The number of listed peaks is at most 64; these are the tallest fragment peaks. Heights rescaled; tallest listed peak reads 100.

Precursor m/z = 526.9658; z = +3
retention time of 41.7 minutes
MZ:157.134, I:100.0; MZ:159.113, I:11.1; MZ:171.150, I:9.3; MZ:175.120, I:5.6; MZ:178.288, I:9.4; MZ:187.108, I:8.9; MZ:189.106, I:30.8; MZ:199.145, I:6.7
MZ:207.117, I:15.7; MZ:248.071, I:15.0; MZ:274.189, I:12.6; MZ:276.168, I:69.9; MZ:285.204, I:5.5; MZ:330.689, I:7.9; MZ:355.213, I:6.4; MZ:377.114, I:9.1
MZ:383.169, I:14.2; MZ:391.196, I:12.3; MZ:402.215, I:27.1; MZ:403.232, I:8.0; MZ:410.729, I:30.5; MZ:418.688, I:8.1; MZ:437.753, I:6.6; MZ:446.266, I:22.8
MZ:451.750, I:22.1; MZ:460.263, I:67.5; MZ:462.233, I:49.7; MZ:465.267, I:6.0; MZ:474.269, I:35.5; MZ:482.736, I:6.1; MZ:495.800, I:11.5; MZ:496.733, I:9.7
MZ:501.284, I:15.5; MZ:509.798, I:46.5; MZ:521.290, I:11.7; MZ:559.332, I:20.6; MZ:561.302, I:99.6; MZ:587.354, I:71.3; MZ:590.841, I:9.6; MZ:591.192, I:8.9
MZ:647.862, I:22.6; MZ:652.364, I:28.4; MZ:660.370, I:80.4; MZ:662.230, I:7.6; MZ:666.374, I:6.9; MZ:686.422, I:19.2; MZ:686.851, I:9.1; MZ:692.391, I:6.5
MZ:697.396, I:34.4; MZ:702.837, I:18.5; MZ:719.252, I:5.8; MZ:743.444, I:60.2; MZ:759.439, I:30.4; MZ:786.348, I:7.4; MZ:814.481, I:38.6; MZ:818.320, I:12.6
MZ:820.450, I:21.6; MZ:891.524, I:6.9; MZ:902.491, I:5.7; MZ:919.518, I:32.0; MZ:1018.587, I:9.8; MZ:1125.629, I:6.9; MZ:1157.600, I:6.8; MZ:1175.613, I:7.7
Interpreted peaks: y2 = 276.168; y3 = 391.196; y4 = 462.233; y5 = 561.302; y6 = 660.370; y6++ = 330.689; y7 = 759.439; b2 = 285.204; b5 = 692.391; b6 = 820.450; b6++ = 410.729; b7 = 919.518; b7++ = 460.263; b8 = 1018.587; b8++ = 509.798; b9++ = 559.332; b11++ = 652.364; b6-NH3++ = 402.215; b7-NH3 = 902.491; b7-NH3++ = 451.750; b8-NH3++ = 501.284; a7 = 891.524; parent-NH3+++ = 521.290; VV-CO internal = 171.150; VV internal = 199.145
Match: KRPFYQVVVADSR[Methyl] (0.75); something else (0.25)
Observed mass: 1577.876 Da

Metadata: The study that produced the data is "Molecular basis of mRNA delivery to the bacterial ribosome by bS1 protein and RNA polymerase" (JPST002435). Organism: Escherichia coli. The sample: fraction: peptide SEC fraction 11. Peptides were produced with trypsin as the protease. Note that the data were acquired on Orbitrap Fusion Lumos with HCD fragmentation.